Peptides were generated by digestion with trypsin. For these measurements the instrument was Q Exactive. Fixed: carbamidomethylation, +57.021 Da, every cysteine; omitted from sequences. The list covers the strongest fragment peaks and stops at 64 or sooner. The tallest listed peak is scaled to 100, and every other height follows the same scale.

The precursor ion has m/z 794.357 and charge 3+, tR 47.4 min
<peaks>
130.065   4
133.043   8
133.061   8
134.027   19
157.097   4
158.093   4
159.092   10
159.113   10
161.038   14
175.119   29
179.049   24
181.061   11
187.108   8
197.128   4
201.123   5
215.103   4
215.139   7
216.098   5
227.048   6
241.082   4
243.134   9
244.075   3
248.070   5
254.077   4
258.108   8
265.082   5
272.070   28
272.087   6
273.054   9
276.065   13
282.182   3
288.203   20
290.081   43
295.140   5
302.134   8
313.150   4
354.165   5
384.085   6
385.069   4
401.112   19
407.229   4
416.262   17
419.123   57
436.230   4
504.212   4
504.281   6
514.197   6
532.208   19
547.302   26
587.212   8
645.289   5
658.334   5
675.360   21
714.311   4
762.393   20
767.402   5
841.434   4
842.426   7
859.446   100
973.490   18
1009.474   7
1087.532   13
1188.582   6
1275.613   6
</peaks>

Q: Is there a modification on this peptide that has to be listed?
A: Yes, deamidation on Q2.

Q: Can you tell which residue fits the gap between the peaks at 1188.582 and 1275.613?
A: The spacing of 87.031 matches serine (S), whose residue mass is 87.032.

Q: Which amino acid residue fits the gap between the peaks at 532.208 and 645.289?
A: Peak-to-peak difference 113.081; matches leucine or isoleucine (L/I), residue mass 113.084.

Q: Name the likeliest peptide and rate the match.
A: CQ(+0.98)EILSVDCSTNNPSQMQLR
Assignment confidence: confident

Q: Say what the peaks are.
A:
y7: 859.446
b3: 419.123
b2: 290.081
y1: 175.119
b2-H2O: 272.070
y4: 547.302
y5: 675.360
y2: 288.203
y6: 762.393
b4: 532.208
b3-H2O: 401.112
y8: 973.490
y3: 416.262
int(DC): 276.065
y9: 1087.532
int(SV-CO): 159.113
int(EI): 243.134
b2-NH3: 273.054
int(SV): 187.108
int(SVD): 302.134
a1: 133.043
y7-NH3: 842.426
int(EI-CO): 215.139
y10: 1188.582
y11: 1275.613
b4-H2O: 514.197
int(CS): 248.070
b5: 645.289
int(TN): 216.098
int(LS): 201.123
int(PSQ-H2O): 295.140
y5-NH3: 658.334
a4: 504.212
int(PSQ): 313.150
y7-H2O: 841.434
b6-H2O: 714.311
int(VD): 215.103
y1-NH3: 158.093

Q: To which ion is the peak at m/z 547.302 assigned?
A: The ion y4 gives the peak at m/z 547.302; it corresponds to the last 4 residues (MQLR), charge 1+.

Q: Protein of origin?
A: Clusterin (CLU, Q29482), residues 305 to 324.

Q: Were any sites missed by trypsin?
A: Zero.